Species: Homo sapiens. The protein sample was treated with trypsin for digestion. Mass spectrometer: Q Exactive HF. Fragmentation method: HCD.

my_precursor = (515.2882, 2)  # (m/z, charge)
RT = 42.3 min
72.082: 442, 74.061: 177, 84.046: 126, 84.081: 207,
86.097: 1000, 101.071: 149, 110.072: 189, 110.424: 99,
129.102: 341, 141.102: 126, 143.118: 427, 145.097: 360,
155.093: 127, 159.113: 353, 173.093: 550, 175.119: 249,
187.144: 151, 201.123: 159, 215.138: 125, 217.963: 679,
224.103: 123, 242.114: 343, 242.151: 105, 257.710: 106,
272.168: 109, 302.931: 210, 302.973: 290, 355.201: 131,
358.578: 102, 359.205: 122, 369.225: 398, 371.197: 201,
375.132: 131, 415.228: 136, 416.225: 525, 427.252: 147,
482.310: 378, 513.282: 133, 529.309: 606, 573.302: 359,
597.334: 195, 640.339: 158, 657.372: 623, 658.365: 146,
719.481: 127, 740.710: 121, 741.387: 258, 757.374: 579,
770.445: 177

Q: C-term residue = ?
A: Arginine, R.

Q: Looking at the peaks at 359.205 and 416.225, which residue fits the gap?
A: Between the peaks lies a gap of 57.020, matching glycine (G), for which the residue mass is 57.021.

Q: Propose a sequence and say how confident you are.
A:
#1 ASTLQLGSPR, probability 99%

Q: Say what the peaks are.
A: 74.061 [immonium T] | 84.046 [immonium Q-NH3] | 86.097 [immonium L/I] | 101.071 [immonium Q] | 175.119 [y1] | 242.114 [b3-H2O] | 272.168 [y2] | 355.201 [b4-H2O] | 359.205 [y3] | 416.225 [y4] | 427.252 [y8-H2O^2] | 529.309 [y5] | 597.334 [b6-NH3] | 640.339 [y6-NH3] | 657.372 [y6] | 741.387 [b8-NH3] | 770.445 [y7]

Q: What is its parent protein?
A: FAST kinase domain-containing protein 5, mitochondrial (FASTKD5, Q7L8L6), residues 88 to 97.

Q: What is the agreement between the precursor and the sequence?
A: Calculation gives m/z 515.2880, hence an error of +0.4 ppm.